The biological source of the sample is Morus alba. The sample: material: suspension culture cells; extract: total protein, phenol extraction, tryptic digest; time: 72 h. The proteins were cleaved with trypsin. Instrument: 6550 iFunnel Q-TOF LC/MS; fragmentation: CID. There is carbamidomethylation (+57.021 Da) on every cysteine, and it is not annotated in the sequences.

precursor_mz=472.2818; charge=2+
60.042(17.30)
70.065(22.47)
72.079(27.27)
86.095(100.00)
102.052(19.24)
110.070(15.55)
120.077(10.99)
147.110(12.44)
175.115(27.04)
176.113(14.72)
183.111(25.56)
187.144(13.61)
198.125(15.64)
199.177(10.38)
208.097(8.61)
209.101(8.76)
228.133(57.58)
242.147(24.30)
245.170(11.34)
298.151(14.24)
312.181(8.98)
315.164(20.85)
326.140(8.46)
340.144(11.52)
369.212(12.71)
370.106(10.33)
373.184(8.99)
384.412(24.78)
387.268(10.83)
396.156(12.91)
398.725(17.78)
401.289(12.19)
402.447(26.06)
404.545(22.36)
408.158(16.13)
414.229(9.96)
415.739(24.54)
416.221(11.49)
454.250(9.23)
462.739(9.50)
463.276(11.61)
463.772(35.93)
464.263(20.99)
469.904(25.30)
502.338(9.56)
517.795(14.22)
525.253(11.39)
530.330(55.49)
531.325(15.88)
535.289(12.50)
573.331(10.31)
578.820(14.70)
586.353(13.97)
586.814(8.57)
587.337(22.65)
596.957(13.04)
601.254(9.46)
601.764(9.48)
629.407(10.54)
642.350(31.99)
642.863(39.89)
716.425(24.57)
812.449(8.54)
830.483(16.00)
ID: LNSVELIR (very strong)
Modified residues: none
Formula: C41H74N12O13
Calculated monoisotopic mass: 942.5498 Da
Share of listed intensity explained: 35%
Bonds covered: 5 of 7
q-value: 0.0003
Protein match: TOM1-like protein 2 (L484_019679, W9QN04)
Protein positions: 80-87
Observed mass: 942.549 Da
Assignments: 72.08 = V immonium | 86.10 = L/I immonium | 228.13 = b2 | 315.16 = b3 | 401.29 = y3 | 414.23 = b4 | 415.74 = y7++ | 463.28 = precursor-H2O++ | 463.77 = precursor-NH3++ | 530.33 = y4 | 629.41 = y5 | 716.43 = y6 | 812.45 = y7-H2O | 830.48 = y7